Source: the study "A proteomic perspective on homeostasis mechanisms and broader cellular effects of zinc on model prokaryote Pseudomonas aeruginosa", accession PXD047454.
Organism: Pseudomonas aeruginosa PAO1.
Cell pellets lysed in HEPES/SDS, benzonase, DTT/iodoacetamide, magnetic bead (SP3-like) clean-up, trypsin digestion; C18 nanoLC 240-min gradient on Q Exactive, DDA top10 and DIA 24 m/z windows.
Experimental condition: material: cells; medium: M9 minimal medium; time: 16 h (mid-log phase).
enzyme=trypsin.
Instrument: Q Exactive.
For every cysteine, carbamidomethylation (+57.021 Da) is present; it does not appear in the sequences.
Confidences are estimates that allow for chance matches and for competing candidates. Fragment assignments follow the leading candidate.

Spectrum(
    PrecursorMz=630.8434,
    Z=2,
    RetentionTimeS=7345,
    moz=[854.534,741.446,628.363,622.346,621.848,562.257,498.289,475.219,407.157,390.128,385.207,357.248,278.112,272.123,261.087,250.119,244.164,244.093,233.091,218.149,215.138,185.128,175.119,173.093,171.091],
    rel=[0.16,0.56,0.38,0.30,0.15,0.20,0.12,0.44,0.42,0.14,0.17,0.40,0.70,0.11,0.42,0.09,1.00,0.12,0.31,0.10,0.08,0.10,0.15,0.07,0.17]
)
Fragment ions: [(185.128, "internal-LA"), (244.093, "internal-NE"), (244.164, "y2"), (250.119, "a2"), (261.087, "b2-17"), (272.123, "internal-AAE"), (278.112, "b2"), (357.248, "y3"), (385.207, "internal-LAAE"), (390.128, "b3-17"), (407.157, "b3"), (628.363, "y6"), (741.446, "y7"), (854.534, "y8")]
First choice: YNEILAAELPK (very high, 99%)
Modifications: none
Precursor mass error: -3.1 ppm
Matched intensity: 70%
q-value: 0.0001
From protein: Cysteine protease (PA2044, Q9I271)
Stretches of unproven order: Y1-N2, A6-E8, P10-K11